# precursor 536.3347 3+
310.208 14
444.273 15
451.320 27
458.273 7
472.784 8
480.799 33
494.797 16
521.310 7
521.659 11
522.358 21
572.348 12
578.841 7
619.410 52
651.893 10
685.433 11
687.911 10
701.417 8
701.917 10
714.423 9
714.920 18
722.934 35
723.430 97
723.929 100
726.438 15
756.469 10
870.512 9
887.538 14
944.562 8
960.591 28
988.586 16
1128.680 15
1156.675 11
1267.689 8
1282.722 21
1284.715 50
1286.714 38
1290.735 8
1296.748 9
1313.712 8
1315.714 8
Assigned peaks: 451.320 y1 +K[TMTpro] | 522.358 y2 +A | 619.410 y3 +P | 310.208 y3^2+ | 887.538 b5 | 444.273 b5^2+ | 988.586 b6 +T | 494.797 b6^2+ | 1156.675 b8 +PA | 578.841 b8^2+ | 1128.680 y8-H2O | 572.348 b2-NH3 | 685.433 b3-NH3 | 756.469 b4-NH3 | 870.512 b5-NH3 | 960.591 a6
Likeliest peptide: [TMTpro]-RQLANTPAK[TMTpro] [99%]
Mods: a TMTpro tag on the N-terminus and a TMTpro tag on K9; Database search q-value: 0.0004; Protein match: Heat shock protein 26 (HSP26, P15992); Location: 37-45; Measured neutral mass: 1605.982 Da

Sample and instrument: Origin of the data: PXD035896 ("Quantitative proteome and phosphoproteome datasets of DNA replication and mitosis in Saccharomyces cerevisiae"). Taxon: Saccharomyces cerevisiae. Digested with trypsin. Fragmented by HCD.